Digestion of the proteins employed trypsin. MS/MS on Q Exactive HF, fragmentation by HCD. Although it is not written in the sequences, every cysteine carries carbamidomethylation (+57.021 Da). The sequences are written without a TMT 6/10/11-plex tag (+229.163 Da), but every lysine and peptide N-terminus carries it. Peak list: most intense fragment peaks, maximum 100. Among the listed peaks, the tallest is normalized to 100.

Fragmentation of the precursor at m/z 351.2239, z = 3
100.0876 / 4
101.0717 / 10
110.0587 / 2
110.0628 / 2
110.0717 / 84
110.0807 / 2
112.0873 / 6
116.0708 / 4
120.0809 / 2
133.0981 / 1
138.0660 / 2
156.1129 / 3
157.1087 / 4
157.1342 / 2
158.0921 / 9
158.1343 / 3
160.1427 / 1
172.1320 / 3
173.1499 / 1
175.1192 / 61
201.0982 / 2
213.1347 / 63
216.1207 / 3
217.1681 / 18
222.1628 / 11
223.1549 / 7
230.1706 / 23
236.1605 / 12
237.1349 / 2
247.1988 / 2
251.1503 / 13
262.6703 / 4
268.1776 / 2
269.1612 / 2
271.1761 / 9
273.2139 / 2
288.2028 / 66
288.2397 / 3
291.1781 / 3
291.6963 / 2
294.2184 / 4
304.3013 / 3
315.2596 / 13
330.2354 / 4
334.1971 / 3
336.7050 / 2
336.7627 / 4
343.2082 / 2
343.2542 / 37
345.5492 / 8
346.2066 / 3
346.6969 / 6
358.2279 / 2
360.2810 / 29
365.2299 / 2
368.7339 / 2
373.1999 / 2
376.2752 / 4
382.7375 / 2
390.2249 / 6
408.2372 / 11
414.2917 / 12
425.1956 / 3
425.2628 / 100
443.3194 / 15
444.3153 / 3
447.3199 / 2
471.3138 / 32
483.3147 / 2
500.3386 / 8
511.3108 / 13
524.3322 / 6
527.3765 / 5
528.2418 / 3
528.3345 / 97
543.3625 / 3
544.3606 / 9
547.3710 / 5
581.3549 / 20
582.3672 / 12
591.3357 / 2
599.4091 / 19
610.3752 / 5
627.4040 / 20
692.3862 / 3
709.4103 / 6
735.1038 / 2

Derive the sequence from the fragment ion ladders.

With a charge of 3+, the precursor at m/z 351.2239 amounts to 1050.650 Da as a neutral molecule.

We read the y series from the C-terminus, starting from water plus a proton (19.018):
y1 175.1192: +156.1014 = R
y2 288.2028: +113.0836 = L/I
y3 425.2628: +137.0600 = H
y4 524.3322: +99.0694 = V
y5 581.3549: +57.0227 = G
y6 709.4103: +128.0554 = Q
Taking the last y ion from MH+ leaves 342.25 = L/I with the terminal +229.16

Starting from a proton (1.007), the b series reads from the N-terminus:
b1 343.2542: +342.2469 = L/I with the terminal +229.16
b2 471.3138: +128.0596 = Q
b3 528.3345: +57.0207 = G
b4 627.4040: +99.0695 = V
Delta (MH+ - H2O - last b): 406.24 = residues left unassigned

Match = LQGVHLR, mass (calc.) = 1050.650 Da. The mass differences alone cannot distinguish L from I.

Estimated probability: 99%
Marked peaks: immonium Q 101.0717, immonium H 110.0717, immonium R-NH3 112.0873, y1-H2O 157.1087, y1-NH3 158.0921, y1 175.1192, y3^2 213.1347, int(HL-CO) 223.1549, cleaved tag 230.1706, int(VH) 237.1349, int(HL) 251.1503, y4^2 262.6703, y2-NH3 271.1761, y2 288.2028, y5^2 291.1781, a1 315.2596, b1 343.2542, parent-NH3^3 345.5492, y6-NH3^2 346.6969, b5^2 382.7375, y3-NH3 408.2372, y3 425.2628, a2 443.3194, b2 471.3138, a3 500.3386, b3-NH3 511.3108, y4 524.3322, b3 528.3345, y5 581.3549, a4 599.4091, b4-NH3 610.3752, b4 627.4040, y6-NH3 692.3862, y6 709.4103